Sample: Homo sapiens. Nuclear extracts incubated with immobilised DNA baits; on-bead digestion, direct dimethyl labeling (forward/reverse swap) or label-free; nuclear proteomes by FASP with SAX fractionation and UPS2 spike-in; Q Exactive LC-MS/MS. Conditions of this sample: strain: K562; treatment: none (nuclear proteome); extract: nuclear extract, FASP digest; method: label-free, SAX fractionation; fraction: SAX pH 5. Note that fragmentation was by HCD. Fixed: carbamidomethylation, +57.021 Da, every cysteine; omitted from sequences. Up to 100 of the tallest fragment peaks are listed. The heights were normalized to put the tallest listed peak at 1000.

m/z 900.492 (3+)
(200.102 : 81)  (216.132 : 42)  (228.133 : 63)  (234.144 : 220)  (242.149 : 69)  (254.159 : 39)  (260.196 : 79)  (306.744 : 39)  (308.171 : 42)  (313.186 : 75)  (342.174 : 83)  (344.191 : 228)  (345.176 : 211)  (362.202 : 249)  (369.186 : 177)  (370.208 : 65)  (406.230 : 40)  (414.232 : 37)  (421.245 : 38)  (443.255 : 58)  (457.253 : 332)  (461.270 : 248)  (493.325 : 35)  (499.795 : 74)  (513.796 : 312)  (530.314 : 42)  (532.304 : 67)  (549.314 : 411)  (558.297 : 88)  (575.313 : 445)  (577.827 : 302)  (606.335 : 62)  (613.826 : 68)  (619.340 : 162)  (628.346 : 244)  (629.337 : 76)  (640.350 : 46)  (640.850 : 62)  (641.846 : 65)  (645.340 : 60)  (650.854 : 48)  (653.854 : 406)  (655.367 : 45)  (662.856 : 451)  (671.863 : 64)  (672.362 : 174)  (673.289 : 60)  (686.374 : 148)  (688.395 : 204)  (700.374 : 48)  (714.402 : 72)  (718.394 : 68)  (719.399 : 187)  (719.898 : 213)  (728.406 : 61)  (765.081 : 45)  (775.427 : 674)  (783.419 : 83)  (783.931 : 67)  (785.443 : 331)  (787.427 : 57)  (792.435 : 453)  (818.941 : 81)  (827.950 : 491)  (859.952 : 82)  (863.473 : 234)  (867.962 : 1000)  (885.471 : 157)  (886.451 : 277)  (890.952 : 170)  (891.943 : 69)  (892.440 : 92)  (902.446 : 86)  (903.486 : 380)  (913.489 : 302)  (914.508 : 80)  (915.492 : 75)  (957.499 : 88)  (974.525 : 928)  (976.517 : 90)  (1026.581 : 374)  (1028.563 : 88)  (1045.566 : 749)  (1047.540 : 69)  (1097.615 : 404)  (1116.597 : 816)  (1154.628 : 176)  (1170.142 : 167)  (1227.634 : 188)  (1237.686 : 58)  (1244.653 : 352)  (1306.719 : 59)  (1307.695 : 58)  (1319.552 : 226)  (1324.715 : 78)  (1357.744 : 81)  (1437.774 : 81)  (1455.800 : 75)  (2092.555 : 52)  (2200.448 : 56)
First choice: LGHLHQVQLAGTSLQAAAQSLNVQSK (prob. 99%)
Formula: C116H195N37O37; Calculated monoisotopic mass: 2698.4515 Da; Matched intensity: 74%; Protein match: POU domain, class 2, transcription factor 1 (POU2F1, P14859); Location: 48-73; Observed mass: 2698.454 Da
Assigned peaks:
- QA internal, 200.102
- y2-H2O, 216.132
- QV internal, 228.133
- y2, 234.144
- QL internal, 242.149
- b3, 308.171
- QLA internal, 313.186
- NVQ internal, 342.174
- y3-H2O, 344.191
- y3-NH3, 345.176
- y3, 362.202
- QLAG internal, 370.208
- SLNV internal, 414.232
- y4-H2O, 443.255
- b8++, 457.253
- y4, 461.270
- b9++, 513.796
- b10++, 549.314
- y5, 575.313
- b11++, 577.827
- y12-H2O++, 613.826
- b12-H2O++, 619.340
- b12++, 628.346
- b13-H2O++, 662.856
- b13++, 671.863
- b6, 686.374
- y6, 688.395
- b14-H2O++, 719.399
- b14-NH3++, 719.898
- b14++, 728.406
- y7, 775.427
- b15-H2O++, 783.419
- b7, 785.443
- b15++, 792.435
- b16-H2O++, 818.941
- b16++, 827.950
- b17++, 863.473
- y8-H2O, 885.471
- y8-NH3, 886.451
- y8, 903.486
- b8, 913.489
- y9-NH3, 957.499
- y9, 974.525
- b9, 1026.581
- y10, 1045.566
- b10, 1097.615
- y11, 1116.597
- b11, 1154.628
- y12-NH3, 1227.634
- b12-H2O, 1237.686
- y12, 1244.653
- b13-H2O, 1324.715
- y13, 1357.744
- b14-H2O, 1437.774
- b14, 1455.800